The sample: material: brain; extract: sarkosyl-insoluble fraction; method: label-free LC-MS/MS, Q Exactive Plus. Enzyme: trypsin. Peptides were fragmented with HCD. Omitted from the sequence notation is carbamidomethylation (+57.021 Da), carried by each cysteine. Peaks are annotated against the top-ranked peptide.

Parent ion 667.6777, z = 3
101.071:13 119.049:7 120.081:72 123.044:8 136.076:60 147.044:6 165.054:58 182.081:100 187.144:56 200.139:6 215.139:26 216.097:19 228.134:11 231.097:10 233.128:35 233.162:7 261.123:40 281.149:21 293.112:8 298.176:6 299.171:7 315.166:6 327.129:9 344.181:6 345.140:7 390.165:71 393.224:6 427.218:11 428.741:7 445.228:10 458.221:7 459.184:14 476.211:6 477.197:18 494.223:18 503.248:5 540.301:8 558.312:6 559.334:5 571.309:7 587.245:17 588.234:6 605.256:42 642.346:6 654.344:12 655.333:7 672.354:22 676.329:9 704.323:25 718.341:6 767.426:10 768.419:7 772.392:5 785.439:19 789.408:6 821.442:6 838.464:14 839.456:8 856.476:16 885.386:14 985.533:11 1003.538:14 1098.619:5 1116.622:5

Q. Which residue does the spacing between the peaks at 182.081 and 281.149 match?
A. A difference of 99.068 is observed; it matches valine (V), residue mass 99.068.

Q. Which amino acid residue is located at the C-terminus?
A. Tyrosine (Y)

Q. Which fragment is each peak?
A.
- y1, 182.081
- immonium F, 120.081
- int PYE, 390.165
- immonium Y, 136.076
- a2, 187.144
- int PYESQ, 605.256
- int PY, 261.123
- int PY-CO, 233.128
- b2, 215.139
- int PYESQV, 704.323
- b6, 672.354
- y2, 281.149
- int SQ, 216.097
- b7, 785.439
- int PYES, 477.197
- b8, 856.476
- b9, 1003.538
- b8-H2O, 838.464
- immonium Q, 101.071
- b6-H2O, 654.344
- b9-H2O, 985.533
- int IN, 228.134
- b4-H2O, 427.218
- b4, 445.228
- b7-H2O, 767.426
- int TE, 231.097
- int ESQ-H2O, 327.129
- b8-NH3, 839.456
- b5-H2O, 540.301
- int YE, 293.112
- int ESQ, 345.140
- b7-NH3, 768.419
- b6-NH3, 655.333
- int TEIN, 458.221
- int NIA, 299.171
- int IN-CO, 200.139
- b5, 558.312
- int SQV, 315.166
- b3-H2O, 298.176
- int LTE, 344.181
- b10, 1116.622
- int LPYE, 503.248
- b10-H2O, 1098.619

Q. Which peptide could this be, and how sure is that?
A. TLTEINIAFLPYESQVY
Conf.: 0.99
Runners-up: none

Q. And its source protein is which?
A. Syntaxin-binding protein 1 (STXBP1, P61764), residues 129 to 145.

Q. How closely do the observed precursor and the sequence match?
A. The error is -1.5 ppm, given a calculated m/z of 667.6787.